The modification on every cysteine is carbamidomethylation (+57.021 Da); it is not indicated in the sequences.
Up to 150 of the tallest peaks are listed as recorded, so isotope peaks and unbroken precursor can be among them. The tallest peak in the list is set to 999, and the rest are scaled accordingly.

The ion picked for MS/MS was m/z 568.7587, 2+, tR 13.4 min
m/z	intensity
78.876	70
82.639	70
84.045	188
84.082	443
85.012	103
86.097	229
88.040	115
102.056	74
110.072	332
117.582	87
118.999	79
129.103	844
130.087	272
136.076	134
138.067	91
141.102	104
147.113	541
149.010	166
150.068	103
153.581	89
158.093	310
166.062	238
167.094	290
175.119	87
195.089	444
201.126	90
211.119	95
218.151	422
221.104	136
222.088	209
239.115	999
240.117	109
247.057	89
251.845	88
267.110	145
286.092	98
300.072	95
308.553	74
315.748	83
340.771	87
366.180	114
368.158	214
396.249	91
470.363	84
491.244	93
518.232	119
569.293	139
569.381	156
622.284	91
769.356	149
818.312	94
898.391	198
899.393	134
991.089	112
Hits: {"THEFMSGEAK": "very high, 99%"}
Molecular formula: C48H73N13O17S; Explained intensity: 55%; Bond coverage: 7 of 9; Protein: 6-phosphogluconate dehydrogenase, decarboxylating (gnd, Q1PUZ1); Protein positions: 39-48; Taxon: Kuenenia stuttgartiensis; Neutral mass: 1135.503 Da
Peak identities: 147.113 y1 | 218.151 y2 | 491.244 y5 | 622.284 y6 | 769.356 y7 | 898.391 y8 | 518.232 y9(2+) | 239.115 b2 | 368.158 b3 | 129.103 y1-H2O | 130.087 y1-NH3 | 201.126 y2-NH3 | 221.104 b2-H2O | 211.119 a2 | 84.045 Imm-E-H2O | 84.082 Imm-K-NH3 | 102.056 Imm-E | 110.072 Imm-H | 240.117 b2+i | 899.393 y8+i

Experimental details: Organisms in this study: Candidatus Kuenenia stuttgartensis and Candidatus Brocadia sapporoensis. Digestion: trypsin. Recorded with HCD fragmentation (instrument: Q Exactive).